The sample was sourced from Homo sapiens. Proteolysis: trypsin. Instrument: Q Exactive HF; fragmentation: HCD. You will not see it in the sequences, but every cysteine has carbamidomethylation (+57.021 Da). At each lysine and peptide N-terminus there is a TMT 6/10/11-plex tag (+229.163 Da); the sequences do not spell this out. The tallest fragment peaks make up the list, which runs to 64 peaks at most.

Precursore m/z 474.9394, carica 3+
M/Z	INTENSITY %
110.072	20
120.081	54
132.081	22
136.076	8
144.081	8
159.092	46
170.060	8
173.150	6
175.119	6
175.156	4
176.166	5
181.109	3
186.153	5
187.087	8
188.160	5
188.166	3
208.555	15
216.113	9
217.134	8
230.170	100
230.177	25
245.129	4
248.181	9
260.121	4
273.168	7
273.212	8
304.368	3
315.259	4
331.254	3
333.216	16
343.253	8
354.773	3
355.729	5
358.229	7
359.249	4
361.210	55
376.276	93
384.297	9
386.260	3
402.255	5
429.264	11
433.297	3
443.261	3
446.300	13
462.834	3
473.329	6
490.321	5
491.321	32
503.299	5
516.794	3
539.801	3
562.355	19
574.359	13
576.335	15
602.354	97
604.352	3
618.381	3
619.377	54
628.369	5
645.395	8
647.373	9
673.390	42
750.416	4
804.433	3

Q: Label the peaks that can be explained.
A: 376.276: y1 | 562.355: y2 | 619.377: y3 | 750.416: y4 | 361.210: b1 | 602.354: b3 | 673.390: b4 | 804.433: b5 | 359.249: y1-NH3 | 273.168: y2-NH3^2 | 333.216: a1 | 446.300: a2 | 574.359: a3 | 645.395: a4 | 159.092: immonium W | 230.170: cleaved tag

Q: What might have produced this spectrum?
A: MLQAMGWK
Confidence in the match: confident, 99%